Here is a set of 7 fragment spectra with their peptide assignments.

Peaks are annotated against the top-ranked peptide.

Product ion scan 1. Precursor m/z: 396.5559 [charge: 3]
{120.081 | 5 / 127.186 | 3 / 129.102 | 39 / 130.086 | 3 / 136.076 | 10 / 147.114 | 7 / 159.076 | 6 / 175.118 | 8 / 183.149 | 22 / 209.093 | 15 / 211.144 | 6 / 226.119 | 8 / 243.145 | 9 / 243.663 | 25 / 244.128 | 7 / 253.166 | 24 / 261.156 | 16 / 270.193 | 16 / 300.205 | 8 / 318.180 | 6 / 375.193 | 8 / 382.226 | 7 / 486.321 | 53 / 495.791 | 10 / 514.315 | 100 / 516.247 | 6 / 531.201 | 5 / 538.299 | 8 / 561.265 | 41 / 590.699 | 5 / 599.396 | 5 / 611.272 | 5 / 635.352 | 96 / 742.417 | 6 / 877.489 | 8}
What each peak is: 514.315 [b4] | 486.321 [a4] | 561.265 [y5] | 129.102 [y1-H2O] | 253.166 [b2-NH3] | 270.193 [b2] | 261.156 [y2] | 243.145 [y2-H2O] | 175.118 [b3-H2O++] | 375.193 [y3] | 147.114 [y1] | 244.128 [y2-NH3] | 742.417 [b6] | 120.081 [imm. F] | 130.086 [y1-NH3]
Best match: IRPFIDANNK, very strong

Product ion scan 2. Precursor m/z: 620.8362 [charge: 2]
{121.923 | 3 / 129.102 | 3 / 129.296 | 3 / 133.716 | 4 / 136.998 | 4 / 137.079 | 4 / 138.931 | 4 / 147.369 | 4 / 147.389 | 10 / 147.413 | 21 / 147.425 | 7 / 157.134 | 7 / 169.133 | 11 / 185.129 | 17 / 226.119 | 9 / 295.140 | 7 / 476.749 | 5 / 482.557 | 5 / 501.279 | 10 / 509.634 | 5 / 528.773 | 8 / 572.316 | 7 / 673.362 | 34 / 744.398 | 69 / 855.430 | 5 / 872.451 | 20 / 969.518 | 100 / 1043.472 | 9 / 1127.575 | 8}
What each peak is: 969.518 [b11] | 744.398 [y8] | 673.362 [y7] | 872.451 [y9] | 185.129 [b2] | 501.279 [y5] | 226.119 [int(PQ)] | 528.773 [y11++] | 1127.575 [y12] | 572.316 [y6] | 157.134 [a2] | 855.430 [y9-NH3] | 476.749 [y10-NH3++]
Best match: LASPQATASAAPR, very strong

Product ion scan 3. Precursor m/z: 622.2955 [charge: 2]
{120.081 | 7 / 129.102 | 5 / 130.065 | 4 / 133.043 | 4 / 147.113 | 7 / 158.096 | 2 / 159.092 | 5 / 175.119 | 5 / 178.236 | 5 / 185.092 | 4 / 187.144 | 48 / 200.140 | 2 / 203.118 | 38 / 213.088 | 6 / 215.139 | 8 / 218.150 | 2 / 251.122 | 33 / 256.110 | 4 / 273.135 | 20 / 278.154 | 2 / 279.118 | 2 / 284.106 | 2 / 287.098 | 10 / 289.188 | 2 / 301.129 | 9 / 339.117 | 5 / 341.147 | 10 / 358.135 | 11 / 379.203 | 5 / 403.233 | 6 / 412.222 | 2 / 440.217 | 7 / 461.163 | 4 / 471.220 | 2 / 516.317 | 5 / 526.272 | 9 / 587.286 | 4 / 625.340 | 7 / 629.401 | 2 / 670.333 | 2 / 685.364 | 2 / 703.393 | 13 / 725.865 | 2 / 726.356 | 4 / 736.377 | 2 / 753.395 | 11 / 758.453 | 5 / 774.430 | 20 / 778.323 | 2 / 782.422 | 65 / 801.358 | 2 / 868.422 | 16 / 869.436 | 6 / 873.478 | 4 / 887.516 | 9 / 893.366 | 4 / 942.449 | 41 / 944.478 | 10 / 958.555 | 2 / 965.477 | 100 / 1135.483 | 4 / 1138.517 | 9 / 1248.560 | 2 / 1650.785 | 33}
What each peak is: 965.477 [y8] | 251.122 [a2] | 868.422 [y7] | 753.395 [y6] | 341.147 [int(PDQ)] | 526.272 [y4] | 440.217 [int(PDQV)] | 625.340 [y5] | 120.081 [imm. F] | 147.113 [y1] | 379.203 [y3] | 129.102 [y1-H2O] | 587.286 [int(PDQVF)] | 278.154 [y2] | 736.377 [y6-NH3] | 279.118 [b2]
Best match: FMPDQVFTMK, very strong

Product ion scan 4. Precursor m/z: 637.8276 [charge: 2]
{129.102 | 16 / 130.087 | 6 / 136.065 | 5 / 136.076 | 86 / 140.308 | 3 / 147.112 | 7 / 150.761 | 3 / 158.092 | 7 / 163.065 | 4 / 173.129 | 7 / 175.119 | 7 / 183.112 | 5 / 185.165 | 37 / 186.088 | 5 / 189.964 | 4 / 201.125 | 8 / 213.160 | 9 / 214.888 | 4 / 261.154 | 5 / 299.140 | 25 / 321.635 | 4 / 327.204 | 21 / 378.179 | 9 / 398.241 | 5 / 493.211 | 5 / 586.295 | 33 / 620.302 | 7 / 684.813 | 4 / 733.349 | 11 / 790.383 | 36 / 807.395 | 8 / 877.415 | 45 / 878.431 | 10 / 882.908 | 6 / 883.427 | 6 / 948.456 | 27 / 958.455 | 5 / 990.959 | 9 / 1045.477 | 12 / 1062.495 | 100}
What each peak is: 1062.495 [y10] | 877.415 [y8] | 185.165 [a2] | 790.383 [y7] | 586.295 [y5] | 948.456 [y9] | 327.204 [b3] | 1045.477 [y10-NH3] | 213.160 [b2] | 175.119 [y1] | 158.092 [y1-NH3] | 186.088 [int(NA)] | 398.241 [b4]
Best match: VINASGFPQGER, very strong

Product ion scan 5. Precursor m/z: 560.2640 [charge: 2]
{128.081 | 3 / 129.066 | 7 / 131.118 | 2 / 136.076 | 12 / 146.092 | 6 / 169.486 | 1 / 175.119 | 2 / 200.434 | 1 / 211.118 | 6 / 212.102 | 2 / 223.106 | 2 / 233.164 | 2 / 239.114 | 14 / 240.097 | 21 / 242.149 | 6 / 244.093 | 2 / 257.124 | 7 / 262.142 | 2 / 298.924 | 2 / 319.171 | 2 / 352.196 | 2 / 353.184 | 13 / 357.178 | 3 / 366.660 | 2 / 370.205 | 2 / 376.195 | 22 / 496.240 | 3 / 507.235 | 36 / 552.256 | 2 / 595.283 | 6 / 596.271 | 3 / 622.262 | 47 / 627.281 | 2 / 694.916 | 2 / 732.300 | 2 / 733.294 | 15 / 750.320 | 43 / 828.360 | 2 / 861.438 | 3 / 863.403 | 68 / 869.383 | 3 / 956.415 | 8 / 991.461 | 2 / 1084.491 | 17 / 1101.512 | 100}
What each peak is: 863.403 [y8] | 622.262 [y6] | 750.320 [y7] | 507.235 [y5] | 376.195 [y4] | 240.097 [b2-NH3] | 733.294 [y7-NH3] | 239.114 [b2-H2O] | 353.184 [b3-NH3] | 257.124 [b2] | 595.283 [b5-H2O] | 242.149 [int(QL)] | 496.240 [y9++] | 596.271 [b5-NH3] | 357.178 [int(LQD)] | 175.119 [y1] | 991.461 [y9] | 319.171 [y3] | 370.205 [b3] | 366.660 [y7-H2O++] | 352.196 [b3-H2O] | 244.093 [int(QD)]
Best match: QQLQDMGGSR, very strong

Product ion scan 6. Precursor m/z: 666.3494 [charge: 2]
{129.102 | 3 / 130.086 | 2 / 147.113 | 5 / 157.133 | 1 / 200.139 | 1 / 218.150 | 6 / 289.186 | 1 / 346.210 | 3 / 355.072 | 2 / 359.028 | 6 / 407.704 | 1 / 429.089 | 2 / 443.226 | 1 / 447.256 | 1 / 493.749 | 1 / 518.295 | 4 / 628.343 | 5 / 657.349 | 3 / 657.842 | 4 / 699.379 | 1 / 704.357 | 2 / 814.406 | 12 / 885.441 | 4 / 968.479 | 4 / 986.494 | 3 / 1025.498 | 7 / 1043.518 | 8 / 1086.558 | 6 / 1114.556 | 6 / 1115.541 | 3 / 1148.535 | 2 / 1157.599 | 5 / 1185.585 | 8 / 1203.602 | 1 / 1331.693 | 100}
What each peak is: 1331.693 [precursor] | 814.406 [b8] | 1185.585 [b13] | 1043.518 [b11] | 1025.498 [b11-H2O] | 1114.556 [b12] | 218.150 [y2] | 1086.558 [a12] | 628.343 [b6] | 147.113 [y1] | 1157.599 [a13] | 885.441 [b9] | 657.842 [precursor-NH3++] | 518.295 [y6] | 968.479 [b10-H2O] | 129.102 [y1-H2O] | 657.349 [precursor-H2O++] | 986.494 [b10] | 346.210 [y4] | 130.086 [y1-NH3] | 704.357 [y8] | 289.186 [y3] | 699.379 [b7] | 447.256 [y5] | 200.139 [y2-H2O] | 407.704 [b8++] | 443.226 [b9++] | 493.749 [b10++]
Best match: RVGLSDADATGAAK, very strong

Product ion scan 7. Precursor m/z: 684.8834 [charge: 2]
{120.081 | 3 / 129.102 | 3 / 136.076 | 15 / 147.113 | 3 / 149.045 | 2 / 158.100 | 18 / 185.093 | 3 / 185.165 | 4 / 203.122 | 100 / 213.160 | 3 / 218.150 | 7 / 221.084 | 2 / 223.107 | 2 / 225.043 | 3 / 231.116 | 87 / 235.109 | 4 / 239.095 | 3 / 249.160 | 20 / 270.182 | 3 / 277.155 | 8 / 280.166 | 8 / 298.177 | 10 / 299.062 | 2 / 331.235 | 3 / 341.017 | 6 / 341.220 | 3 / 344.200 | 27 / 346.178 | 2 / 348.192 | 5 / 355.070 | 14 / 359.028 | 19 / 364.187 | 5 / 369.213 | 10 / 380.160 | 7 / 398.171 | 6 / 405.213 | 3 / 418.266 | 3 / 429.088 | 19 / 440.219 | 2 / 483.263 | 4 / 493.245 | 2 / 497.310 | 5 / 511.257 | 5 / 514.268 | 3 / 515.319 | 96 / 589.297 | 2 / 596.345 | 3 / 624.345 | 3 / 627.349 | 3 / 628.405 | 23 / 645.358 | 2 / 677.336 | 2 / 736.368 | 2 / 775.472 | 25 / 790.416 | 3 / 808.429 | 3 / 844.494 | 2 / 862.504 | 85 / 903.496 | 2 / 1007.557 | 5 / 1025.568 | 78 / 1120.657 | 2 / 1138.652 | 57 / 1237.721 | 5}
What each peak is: 203.122 [a2] | 515.319 [y5] | 231.116 [b2] | 862.504 [y8] | 1025.568 [y9] | 1138.652 [y10] | 344.200 [b3] | 775.472 [y7] | 628.405 [y6] | 249.160 [int(LY-CO)] | 136.076 [imm. Y] | 298.177 [int(LPS)] | 369.213 [int(PSIA)] | 277.155 [int(LY)] | 280.166 [int(LPS-H2O)] | 380.160 [int(YSF-H2O)] | 218.150 [y2] | 398.171 [int(YSF)] | 364.187 [int(LYS)] | 1007.557 [y9-H2O] | 497.310 [y5-H2O] | 1237.721 [y11] | 511.257 [int(LYSF)] | 348.192 [int(SFL)] | 185.165 [int(VL-CO)] | 235.109 [int(SF)] | 331.235 [y3] | 185.093 [int(PS)] | 213.160 [int(VL)] | 418.266 [y4] | 120.081 [imm. F] | 129.102 [y1-H2O] | 147.113 [y1] | 346.178 [int(LYS-H2O)] | 844.494 [y8-H2O]
Best match: MVLYSFLPSIAK, very strong

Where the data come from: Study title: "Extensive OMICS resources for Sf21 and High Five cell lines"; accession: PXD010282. Species in the dataset: Spodoptera frugiperda and Trichoplusia ni. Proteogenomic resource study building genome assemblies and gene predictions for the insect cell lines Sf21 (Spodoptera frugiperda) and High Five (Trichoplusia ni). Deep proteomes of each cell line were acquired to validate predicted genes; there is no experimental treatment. Proteolysis: trypsin. Where isotope peaks gave a fragment's charge, it was converted to its singly charged m/z.